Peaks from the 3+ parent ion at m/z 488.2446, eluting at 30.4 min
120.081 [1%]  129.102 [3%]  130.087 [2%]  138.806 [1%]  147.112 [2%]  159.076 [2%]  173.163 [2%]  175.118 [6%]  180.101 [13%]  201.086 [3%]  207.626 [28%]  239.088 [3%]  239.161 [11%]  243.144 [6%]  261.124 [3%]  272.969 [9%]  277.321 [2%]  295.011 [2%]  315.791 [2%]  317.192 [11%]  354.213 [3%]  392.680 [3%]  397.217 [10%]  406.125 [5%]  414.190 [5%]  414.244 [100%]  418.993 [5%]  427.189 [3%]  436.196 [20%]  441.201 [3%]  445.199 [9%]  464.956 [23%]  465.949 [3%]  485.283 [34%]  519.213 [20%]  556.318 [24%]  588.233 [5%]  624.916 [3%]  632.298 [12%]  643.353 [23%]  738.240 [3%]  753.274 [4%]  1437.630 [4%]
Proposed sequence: LM(+15.99)EEISTSAAPAAR
Confidence: confident
Modified residues: oxidation on M2
Calculated monoisotopic mass: 1461.7133 Da
Precursor mass error: -0.9 ppm
Matched intensity: 64%
Cleavages seen: 9 of 13
Peak annotations:
414.24	y4
485.28	y5
207.63	y4^2+
556.32	y6
643.35	y7
519.21	b4
632.30	b5
317.19	y3
397.22	y4-NH3
175.12	y1
243.14	y5^2+
406.13	int(M(+15.99)EE)
261.12	b2
159.08	int(SA)

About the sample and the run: The biological source of the sample is Homo sapiens. Digestion of the proteins employed trypsin. Fragmented by HCD.